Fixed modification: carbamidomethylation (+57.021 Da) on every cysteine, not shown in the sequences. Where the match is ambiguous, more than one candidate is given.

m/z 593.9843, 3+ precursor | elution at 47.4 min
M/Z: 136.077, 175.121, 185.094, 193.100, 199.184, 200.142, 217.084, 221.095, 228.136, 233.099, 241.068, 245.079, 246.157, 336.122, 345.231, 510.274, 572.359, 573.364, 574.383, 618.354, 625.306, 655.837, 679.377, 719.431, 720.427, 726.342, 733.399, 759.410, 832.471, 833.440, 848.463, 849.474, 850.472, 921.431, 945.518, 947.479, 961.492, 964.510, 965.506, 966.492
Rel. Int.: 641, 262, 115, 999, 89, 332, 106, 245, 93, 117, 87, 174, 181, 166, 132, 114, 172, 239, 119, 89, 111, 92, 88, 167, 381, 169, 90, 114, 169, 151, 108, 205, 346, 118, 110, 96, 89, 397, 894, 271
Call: NIELSYEVVDKDSIR [more likely than not, 80%] or anything else [less likely, 20%]
Observed mass: 1778.931 Da
Fragment ions: {"Y immonium": 136.077, "y1": 175.121, "a2": 200.142, "b2": 228.136, "y5": 618.354, "y11++": 655.837, "y6": 733.399, "y7": 832.471, "y14++": 833.440}

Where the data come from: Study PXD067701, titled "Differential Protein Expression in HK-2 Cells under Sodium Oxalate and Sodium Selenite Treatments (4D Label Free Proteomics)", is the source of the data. Sample from Homo sapiens. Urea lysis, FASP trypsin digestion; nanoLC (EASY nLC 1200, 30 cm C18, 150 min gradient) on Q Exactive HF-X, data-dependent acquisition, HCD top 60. The sample: strain: HK-2; material: cells; treatment: sodium oxalate. Peptides were produced with trypsin as the protease. Fragmentation technique: HCD.